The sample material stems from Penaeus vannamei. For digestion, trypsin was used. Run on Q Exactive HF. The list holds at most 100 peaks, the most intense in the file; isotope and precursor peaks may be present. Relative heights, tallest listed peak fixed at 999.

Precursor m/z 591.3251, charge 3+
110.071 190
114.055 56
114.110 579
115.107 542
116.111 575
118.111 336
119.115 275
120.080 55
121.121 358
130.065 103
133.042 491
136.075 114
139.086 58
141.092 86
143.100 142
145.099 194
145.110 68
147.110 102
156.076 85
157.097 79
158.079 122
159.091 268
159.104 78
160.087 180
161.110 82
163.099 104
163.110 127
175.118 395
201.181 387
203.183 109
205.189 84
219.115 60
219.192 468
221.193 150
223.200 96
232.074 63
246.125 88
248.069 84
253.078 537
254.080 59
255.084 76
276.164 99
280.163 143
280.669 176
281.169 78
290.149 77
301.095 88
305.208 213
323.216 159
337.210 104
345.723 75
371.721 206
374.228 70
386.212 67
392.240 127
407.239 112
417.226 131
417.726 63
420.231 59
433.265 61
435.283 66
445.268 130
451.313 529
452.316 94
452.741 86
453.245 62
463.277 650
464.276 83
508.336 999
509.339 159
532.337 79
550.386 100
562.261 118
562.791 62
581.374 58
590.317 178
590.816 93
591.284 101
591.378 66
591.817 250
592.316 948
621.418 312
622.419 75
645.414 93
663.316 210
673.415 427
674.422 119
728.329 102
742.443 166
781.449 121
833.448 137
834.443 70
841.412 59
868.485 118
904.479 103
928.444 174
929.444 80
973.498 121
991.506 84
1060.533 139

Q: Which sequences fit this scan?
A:
1. [iTRAQ8plex]-SAPLC[Carbamidomethyl]ASC[Carbamidomethyl]IGK[iTRAQ8plex], probability 0.99

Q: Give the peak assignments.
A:
  451.313 y1
  508.336 y2
  621.418 y3
  781.449 y4
  868.485 y5
  392.240 b1
  463.277 b2
  673.415 b4
  833.448 b5
  904.479 b6
  991.506 b7
  445.268 b2-H2O
  973.498 b7-H2O
  435.283 a2
  532.337 a3
  645.414 a4
  133.042 imm C(cam)
  305.208 cleaved tag
  114.110 tag reporter
  115.107 tag reporter
  116.111 tag reporter
  118.111 tag reporter
  119.115 tag reporter
  121.121 tag reporter
  452.316 y1 isotope
  464.276 b2 isotope
  509.339 y2 isotope
  622.419 y3 isotope
  674.422 b4 isotope

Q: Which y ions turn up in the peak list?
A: y1, y2, y3, y4 and y5.

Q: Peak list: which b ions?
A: b1, b2, b4, b5, b6 and b7.